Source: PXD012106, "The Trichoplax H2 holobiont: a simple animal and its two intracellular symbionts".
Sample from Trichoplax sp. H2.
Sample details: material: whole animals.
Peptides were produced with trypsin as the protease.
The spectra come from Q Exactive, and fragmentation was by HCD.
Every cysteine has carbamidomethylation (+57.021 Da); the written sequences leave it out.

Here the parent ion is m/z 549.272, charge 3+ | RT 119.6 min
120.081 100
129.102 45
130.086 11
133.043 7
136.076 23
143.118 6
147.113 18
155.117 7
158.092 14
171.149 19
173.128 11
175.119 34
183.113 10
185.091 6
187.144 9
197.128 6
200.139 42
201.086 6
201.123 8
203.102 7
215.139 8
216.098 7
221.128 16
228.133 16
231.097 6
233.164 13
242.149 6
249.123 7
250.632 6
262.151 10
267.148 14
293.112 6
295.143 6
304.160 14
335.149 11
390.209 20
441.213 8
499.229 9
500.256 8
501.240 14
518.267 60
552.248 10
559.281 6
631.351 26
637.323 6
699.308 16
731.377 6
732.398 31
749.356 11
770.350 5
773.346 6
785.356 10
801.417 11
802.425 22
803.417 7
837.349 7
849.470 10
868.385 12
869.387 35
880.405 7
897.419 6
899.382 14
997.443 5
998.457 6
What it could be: {"KYEMFSQTLQQSR": 0.99}
Mods: none
Bond coverage: 7 of 12
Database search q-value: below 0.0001
Protein: vesicle-fusing ATPase (TRIADDRAFT_58897, B3S3Z3)
Residues: 772-784
Order not shown by the fragments: K1-M4, F5-Q7
Ions assigned: immonium F 120.081, immonium Y 136.076, y1-NH3 158.092, y1 175.119, int TL-CO 187.144, int TL-H2O 197.128, int TL 215.139, int SQ 216.098, int LQ 242.149, y4-H2O²⁺ 250.632, y2 262.151, int YE 293.112, y3 390.209, b8-H2O²⁺ 499.229, y4-H2O 500.256, y4-NH3 501.240, y4 518.267, b4 552.248, y5 631.351, y6 732.398, b8-H2O 997.443